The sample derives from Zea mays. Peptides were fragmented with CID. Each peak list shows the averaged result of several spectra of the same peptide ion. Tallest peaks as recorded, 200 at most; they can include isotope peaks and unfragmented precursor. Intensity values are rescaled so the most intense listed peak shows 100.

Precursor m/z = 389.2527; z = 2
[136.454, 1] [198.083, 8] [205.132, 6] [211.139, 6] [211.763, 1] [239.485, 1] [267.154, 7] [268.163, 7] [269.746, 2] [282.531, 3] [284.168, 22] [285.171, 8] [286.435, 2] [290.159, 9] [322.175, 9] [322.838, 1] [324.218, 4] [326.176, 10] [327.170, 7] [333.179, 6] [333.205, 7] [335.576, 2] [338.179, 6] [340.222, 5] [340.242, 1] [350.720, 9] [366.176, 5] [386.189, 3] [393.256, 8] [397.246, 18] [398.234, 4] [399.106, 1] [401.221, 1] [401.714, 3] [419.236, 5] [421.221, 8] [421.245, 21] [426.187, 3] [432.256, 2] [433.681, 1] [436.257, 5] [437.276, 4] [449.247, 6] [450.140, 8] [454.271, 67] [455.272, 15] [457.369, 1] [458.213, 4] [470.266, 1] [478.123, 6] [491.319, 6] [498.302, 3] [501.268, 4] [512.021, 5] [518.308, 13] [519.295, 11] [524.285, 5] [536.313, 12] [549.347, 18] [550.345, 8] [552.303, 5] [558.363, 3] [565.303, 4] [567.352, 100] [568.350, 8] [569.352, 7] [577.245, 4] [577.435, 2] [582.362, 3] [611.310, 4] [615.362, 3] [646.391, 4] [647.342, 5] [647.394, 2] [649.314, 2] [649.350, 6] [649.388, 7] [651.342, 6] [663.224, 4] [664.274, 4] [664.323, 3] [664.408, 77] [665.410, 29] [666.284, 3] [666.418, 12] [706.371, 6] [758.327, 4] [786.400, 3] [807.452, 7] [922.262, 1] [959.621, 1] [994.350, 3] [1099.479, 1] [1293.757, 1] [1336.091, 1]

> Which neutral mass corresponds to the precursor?
776.491 Da, where the mass equals 2 times (m/z − 1.00728).

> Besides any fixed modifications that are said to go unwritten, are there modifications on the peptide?
The answer is no.

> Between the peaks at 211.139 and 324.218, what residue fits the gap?
Here the gap is 113.079, a match for leucine or isoleucine (L/I) with its residue mass of 113.084.

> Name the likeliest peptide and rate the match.
LPIGIHK
ID confidence: 98%

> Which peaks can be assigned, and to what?
211.139 = b2, 268.163 = internal PIG, 284.168 = y2, 285.171 = y2 M+1, 324.218 = b3, 397.246 = y3, 421.245 = internal IGIH, 436.257 = y4-H2O, 454.271 = y4, 455.272 = y4 M+1, 518.308 = internal PIGIH, 567.352 = y5, 568.350 = y5 M+1, 664.408 = y6, 665.410 = y6 M+1, 666.418 = y6 M+2

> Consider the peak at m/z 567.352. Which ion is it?
Peak at m/z 567.352, assigned y5: the last 5 residues (IGIHK), charge 1+.

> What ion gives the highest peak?
The signal at m/z 567.352 is annotated y5: the last 5 residues (IGIHK), charge 1+.

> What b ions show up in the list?
b2 and b3.